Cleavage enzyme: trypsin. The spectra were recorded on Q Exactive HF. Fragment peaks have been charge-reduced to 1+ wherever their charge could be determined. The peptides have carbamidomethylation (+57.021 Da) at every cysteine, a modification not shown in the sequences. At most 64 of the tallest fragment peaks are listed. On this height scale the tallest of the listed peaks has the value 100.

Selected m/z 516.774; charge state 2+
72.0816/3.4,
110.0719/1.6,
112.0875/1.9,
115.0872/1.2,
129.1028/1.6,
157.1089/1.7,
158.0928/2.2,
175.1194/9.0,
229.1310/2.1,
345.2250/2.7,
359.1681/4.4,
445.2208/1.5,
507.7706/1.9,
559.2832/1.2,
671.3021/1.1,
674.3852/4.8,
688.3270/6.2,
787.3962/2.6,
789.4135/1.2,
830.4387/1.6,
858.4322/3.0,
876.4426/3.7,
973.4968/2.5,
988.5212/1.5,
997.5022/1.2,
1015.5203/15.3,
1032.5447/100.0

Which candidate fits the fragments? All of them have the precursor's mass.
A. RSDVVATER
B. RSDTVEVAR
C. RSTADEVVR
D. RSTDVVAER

B
Matched ions (b and y): 6 for A, 10 for B, 4 for C and 5 for D.

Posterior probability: 99%
Assignments: 72.0816 = immonium V; 112.0875 = immonium R-NH3; 157.1089 = y1-H2O; 158.0928 = y1-NH3; 175.1194 = y1; 229.1310 = y2-NH3; 345.2250 = y3; 359.1681 = b3; 507.7706 = p-H2O^2; 559.2832 = b5; 671.3021 = b6-NH3; 674.3852 = y6; 688.3270 = b6; 787.3962 = b7; 789.4135 = y7; 830.4387 = a8; 858.4322 = b8; 876.4426 = y8; 1032.5447 = p